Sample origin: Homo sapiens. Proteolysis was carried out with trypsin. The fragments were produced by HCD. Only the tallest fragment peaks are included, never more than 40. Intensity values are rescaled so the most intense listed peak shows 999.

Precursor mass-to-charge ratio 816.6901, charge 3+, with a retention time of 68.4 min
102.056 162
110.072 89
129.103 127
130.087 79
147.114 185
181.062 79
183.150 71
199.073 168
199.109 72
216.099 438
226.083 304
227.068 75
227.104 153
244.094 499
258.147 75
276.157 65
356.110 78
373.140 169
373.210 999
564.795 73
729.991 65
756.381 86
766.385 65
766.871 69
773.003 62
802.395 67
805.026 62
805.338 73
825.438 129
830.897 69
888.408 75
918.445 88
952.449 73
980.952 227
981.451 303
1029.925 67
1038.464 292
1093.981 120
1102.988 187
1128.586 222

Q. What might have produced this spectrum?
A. NEEDGGADEHEHPLTSELDPEK
ID confidence: 99%

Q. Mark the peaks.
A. {"y1": 147.114, "y2": 276.157, "y3": 373.210, "y8": 918.445, "y10": 1128.586, "y10(2+)": 564.795, "y13(2+)": 766.385, "y14(2+)": 830.897, "y15(2+)": 888.408, "y17(2+)": 952.449, "y18(2+)": 980.952, "y19(2+)": 1038.464, "y20(2+)": 1102.988, "b2": 244.094, "b3": 373.140, "y1-H2O": 129.103, "y1-NH3": 130.087, "y2-H2O": 258.147, "y20-H2O(2+)": 1093.981, "b2-H2O": 226.083, "b2-NH3": 227.068, "b3-NH3": 356.110, "b19-NH3(2+)": 1029.925, "a2": 216.099, "int(PE-CO)": 199.109, "int(PE)": 227.104, "Imm-E": 102.056, "Imm-H": 110.072, "y18(2+) 13C": 981.451}

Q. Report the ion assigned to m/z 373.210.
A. The peak at m/z 373.210 is y3: the last 3 residues (PEK), charge 1+.

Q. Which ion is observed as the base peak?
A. The ion y3 gives the peak at m/z 373.210; it corresponds to the last 3 residues (PEK), charge 1+.

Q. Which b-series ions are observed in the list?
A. b2 and b3.